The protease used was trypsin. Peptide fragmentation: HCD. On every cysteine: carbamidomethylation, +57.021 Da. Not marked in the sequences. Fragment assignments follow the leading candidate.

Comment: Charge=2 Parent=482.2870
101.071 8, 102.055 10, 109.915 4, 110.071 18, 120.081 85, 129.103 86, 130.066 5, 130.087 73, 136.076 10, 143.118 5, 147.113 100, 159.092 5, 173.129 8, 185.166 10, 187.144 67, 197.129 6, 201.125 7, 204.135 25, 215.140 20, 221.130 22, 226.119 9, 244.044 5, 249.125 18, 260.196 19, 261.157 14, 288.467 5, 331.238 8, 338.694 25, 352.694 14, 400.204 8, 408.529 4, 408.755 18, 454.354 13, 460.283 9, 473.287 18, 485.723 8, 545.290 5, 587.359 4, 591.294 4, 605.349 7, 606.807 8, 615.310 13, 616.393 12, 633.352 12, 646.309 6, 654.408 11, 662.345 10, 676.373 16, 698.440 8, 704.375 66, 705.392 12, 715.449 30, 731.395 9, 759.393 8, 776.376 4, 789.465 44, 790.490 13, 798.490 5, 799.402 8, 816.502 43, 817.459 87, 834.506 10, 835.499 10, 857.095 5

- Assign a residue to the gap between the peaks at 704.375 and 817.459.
  Peak-to-peak difference 113.084; matches leucine or isoleucine (L/I), residue mass 113.084.

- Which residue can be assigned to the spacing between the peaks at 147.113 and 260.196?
  Here the gap is 113.083, a match for leucine or isoleucine (L/I) with its residue mass of 113.084.

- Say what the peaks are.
  147.113 -> y1, 260.196 -> y2, 331.238 -> y3, 460.283 -> y4, 616.393 -> y5, 715.449 -> y6, 816.502 -> y7, 408.755 -> y7^2+, 249.125 -> b2, 633.352 -> b5, 704.375 -> b6, 352.694 -> b6^2+, 817.459 -> b7, 129.103 -> y1-18, 130.087 -> y1-17, 798.490 -> y7-18, 221.130 -> a2, 605.349 -> a5, 789.465 -> a7, 473.287 -> precursor-18^2+, 173.129 -> internal TV-28, 201.125 -> internal TV, 102.055 -> imm(E), 120.081 -> imm(F)

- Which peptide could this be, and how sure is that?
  {"FTVREALK": "99%"}

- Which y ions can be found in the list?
  y1, y2, y3, y4, y5, y6 and y7.

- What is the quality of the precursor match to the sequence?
  Using the theoretical m/z of 482.2847, one obtains an error of +4.7 ppm.

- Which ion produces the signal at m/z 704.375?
  That's b6 at m/z 704.375, in other words the first 6 residues (FTVREA), charge 1+.

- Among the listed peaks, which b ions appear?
  b2, b5, b6 and b7.